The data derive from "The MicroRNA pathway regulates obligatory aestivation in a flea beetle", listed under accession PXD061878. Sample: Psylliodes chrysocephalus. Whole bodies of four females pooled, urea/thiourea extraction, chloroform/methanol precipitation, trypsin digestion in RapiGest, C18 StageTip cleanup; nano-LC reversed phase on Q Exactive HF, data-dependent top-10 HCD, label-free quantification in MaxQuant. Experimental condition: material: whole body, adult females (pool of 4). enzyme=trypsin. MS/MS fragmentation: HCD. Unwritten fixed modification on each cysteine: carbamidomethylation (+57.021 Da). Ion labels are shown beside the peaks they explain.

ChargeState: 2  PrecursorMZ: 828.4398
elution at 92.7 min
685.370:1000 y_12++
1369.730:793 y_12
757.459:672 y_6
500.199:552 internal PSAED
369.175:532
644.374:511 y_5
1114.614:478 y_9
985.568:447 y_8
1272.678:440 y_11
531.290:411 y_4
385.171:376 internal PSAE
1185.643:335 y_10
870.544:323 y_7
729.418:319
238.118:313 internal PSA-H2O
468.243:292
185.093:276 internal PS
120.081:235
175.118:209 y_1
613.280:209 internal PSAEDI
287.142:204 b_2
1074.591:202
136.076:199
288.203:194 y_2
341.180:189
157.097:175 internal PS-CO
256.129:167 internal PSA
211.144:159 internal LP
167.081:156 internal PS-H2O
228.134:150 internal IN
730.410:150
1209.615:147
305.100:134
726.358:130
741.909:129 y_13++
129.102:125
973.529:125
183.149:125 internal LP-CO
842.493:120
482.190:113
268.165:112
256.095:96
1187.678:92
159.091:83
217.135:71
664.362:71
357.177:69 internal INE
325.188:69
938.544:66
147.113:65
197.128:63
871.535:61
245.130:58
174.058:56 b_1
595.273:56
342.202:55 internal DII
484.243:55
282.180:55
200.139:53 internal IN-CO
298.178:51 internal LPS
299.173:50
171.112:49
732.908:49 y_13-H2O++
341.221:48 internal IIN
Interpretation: (ac)-MLPSAEDIIINELR (almost certain)
Chemical formula: C72H122N18O24S; Theoretical neutral mass: 1654.8600 Da; Mass error: +3.0 ppm; Cleavages seen: 12 of 13; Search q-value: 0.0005; Protein match: tRNA (32-2'-O)-methyltransferase regulator THADA (PSYICH_LOCUS10302, A0A9P0GHE4); Residues: 1-14; Protein's organism: Psylliodes chrysocephalus; Observed mass: 1654.865 Da; Order taken from the database: N11-E12